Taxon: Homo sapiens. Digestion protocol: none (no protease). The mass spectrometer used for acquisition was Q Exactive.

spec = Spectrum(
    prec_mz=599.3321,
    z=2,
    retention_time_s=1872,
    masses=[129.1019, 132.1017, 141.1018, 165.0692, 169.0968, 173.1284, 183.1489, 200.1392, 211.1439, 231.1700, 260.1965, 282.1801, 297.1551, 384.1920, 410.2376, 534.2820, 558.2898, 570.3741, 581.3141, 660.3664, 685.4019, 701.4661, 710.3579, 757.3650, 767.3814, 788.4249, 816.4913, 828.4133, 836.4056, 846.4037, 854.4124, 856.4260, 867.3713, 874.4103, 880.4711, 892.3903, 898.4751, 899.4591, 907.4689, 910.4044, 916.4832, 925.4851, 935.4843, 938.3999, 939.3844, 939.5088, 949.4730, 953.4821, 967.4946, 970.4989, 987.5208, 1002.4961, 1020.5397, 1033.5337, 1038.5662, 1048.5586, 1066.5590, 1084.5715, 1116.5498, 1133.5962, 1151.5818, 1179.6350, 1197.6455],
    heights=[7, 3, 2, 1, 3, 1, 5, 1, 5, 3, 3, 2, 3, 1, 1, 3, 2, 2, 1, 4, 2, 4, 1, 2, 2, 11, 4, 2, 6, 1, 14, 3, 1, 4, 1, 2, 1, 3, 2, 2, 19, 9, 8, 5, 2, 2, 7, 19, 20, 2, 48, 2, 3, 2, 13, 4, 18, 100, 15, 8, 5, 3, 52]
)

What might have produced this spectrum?
LPAQQREGSVL - high

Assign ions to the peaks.
132.1017 y1
141.1018 int(PA-CO)
169.0968 int(PA)
183.1489 a2
211.1439 b2
231.1700 y2
282.1801 b3
297.1551 int(PAQ)
410.2376 b4
534.2820 y10-NH3++
581.3141 int(PAQQR)
660.3664 y6
710.3579 int(PAQQRE)
788.4249 y7
898.4751 y8-H2O
899.4591 y8-NH3
916.4832 y8
967.4946 b9
970.4989 y9-NH3
987.5208 y9
1038.5662 a10
1048.5586 b10-H2O
1066.5590 b10
1084.5715 y10

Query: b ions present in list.
b2, b3, b4, b9 and b10.

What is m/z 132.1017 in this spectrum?
The signal at m/z 132.1017 corresponds to y1, namely the last residue (L), charge 1+.

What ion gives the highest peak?
The peak at m/z 1084.5715 comes from y10, that is, the last 10 residues (PAQQREGSVL), charge 1+.